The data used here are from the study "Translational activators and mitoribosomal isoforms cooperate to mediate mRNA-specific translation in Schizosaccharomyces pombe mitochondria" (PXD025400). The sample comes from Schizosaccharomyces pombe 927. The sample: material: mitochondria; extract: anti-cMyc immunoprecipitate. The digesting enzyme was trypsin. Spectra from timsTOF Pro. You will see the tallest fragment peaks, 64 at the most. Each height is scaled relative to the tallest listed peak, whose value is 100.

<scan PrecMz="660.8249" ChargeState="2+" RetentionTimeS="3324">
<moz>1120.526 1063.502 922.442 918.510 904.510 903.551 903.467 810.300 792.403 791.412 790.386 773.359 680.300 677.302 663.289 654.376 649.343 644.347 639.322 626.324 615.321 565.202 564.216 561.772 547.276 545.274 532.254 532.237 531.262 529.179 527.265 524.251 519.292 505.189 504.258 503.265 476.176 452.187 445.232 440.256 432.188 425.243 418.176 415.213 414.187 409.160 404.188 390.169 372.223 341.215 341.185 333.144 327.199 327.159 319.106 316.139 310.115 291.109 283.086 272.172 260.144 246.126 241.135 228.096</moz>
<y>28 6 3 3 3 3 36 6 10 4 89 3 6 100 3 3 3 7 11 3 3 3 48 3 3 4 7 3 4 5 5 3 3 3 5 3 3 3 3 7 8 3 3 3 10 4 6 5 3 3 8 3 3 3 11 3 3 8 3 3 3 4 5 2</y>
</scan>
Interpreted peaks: 404.19 -> y3, 564.22 -> y4, 677.30 -> y5, 790.39 -> y6, 903.47 -> y7, 1063.50 -> y8, 532.25 -> y8^2+, 1120.53 -> y9, 418.18 -> b4, 531.26 -> b5, 644.35 -> b6, 773.36 -> y6-17, 626.32 -> b6-18, 503.27 -> a5, 319.11 -> int TGC[Carbamidomethyl], 432.19 -> int TGC[Carbamidomethyl]L
Possible identities:
#1 VTGC[Carbamidomethyl]LIIC[Carbamidomethyl]NDR | 99%
PTMs: carbamidomethylation on C4 and carbamidomethylation on C8 | Mass error: +2.0 ppm | Explained intensity: 65% | Cleavages seen: 7 of 10 | Taxon: Schizosaccharomyces pombe | Neutral mass: 1319.635 Da